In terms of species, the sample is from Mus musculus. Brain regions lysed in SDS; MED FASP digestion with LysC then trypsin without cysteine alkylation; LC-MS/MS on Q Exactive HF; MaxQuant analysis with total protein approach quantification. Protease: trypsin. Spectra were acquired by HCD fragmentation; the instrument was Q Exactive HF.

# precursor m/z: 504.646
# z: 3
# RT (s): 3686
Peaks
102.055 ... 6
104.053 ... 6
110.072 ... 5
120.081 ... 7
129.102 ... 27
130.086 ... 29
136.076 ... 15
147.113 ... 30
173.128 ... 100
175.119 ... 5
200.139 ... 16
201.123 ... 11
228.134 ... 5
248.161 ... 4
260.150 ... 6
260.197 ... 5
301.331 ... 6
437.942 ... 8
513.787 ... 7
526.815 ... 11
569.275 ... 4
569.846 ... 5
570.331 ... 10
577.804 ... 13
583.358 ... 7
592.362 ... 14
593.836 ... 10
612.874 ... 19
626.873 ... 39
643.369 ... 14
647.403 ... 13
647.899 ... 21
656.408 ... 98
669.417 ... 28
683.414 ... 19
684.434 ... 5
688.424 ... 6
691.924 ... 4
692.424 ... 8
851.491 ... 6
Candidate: SIPRITSDRLLIK (very likely, 90%)
Share of listed intensity explained: 64%; Bond coverage: 5 of 12; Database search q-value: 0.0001; Species: Mus musculus; Neutral mass: 1510.916 Da
Annotated peaks:
y1: 147.113
y2: 260.197
y11++: 656.408
y11+++: 437.942
b2: 201.123
b9++: 513.787
b10++: 570.331
b11++: 626.873
b12++: 683.414
y1-H2O: 129.102
y1-NH3: 130.086
y11-H2O++: 647.403
y11-NH3++: 647.899
a2: 173.128